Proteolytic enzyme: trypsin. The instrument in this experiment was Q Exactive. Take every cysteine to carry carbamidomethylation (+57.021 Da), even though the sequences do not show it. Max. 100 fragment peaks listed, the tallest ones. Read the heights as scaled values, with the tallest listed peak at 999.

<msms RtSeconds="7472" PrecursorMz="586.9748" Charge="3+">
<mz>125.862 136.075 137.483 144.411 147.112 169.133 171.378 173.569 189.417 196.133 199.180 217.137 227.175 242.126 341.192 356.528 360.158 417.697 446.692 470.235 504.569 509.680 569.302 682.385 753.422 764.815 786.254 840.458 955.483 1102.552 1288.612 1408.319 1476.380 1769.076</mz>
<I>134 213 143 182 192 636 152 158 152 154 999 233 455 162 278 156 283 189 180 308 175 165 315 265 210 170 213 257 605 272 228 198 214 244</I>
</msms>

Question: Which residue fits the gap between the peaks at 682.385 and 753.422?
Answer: The match is alanine (A): gap 71.037, residue mass 71.037.

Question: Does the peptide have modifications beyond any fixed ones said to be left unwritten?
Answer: Nope.

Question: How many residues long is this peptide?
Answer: Residues: 16.

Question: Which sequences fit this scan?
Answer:
* IILMDAFDSALVEHGK (almost certain)

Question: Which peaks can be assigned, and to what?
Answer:
147.11: y1
199.18: a2
227.18: b2
341.19: y3
360.16: internal LMD
470.24: y4
569.30: y5
682.39: y6
753.42: y7
840.46: y8
955.48: y9
1102.55: y10
1288.61: y12

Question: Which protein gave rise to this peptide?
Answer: Long-chain-fatty-acid--CoA ligase (acsl6, A0A671WKI2), residues 249 to 264.

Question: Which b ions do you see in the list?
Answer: b2.

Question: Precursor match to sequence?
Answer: Using the theoretical m/z of 586.9747, one obtains an error of +0.2 ppm.